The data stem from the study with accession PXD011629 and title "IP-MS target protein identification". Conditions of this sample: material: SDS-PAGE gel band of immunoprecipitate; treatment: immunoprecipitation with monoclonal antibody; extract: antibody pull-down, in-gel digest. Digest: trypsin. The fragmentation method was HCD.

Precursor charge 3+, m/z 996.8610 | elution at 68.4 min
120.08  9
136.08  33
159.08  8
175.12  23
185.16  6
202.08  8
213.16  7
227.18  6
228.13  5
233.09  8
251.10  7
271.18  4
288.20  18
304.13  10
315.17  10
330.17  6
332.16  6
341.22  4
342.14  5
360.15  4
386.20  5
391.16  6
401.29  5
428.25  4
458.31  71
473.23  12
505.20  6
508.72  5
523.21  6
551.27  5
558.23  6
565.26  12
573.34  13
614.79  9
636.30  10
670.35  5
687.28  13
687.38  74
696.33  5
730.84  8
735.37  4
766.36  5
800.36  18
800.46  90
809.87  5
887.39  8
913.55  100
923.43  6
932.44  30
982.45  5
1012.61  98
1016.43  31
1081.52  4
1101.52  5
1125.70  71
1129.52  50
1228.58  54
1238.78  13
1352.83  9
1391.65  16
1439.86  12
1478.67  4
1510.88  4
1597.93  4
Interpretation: FADSHELSELVYSASNLLVLLNDGILR
Confidence: almost certain
Competing matches: none in contention
PTMs: none
Bond coverage: 22 of 26
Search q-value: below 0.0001
From protein: Peroxisomal membrane protein PEX16 (PEX16, Q9Y5Y5)
Stretches of unproven order: F1-H5
Ions assigned:
913.55,y8
1012.61,y9
800.46,y7
687.38,y6
1125.70,y10
458.31,y4
1228.58,b11
1129.52,b10
136.08,imm(Y)
1016.43,b9
932.44,b17 2+
175.12,y1
288.20,y2
800.36,b7
1391.65,b12
573.34,y5
687.28,b6
1238.78,y11
1439.86,y13
565.26,b10 2+
315.17,int(SNL)
1352.83,y12
614.79,b11 2+
120.08,imm(F)
233.09,int(YS-H2O)
202.08,int(SN)
887.39,b8
730.84,b13-H2O 2+
159.08,int(SA)
213.16,int(LV)
251.10,int(YS)
185.16,int(LV-CO)
330.17,int(ELS)
558.23,b5
923.43,b17-H2O 2+
227.18,int(LL)
696.33,b12 2+
401.29,y3
766.36,b14-H2O 2+
670.35,y6-NH3
386.20,int(ASNL)
508.72,b9 2+
228.13,int(NL)
1101.52,a10
809.87,b15-H2O 2+
428.25,int(SNLL)
271.18,y2-NH3
1478.67,b13
360.15,int(SASN)
1597.93,y15
341.22,int(NLL)
1510.88,y14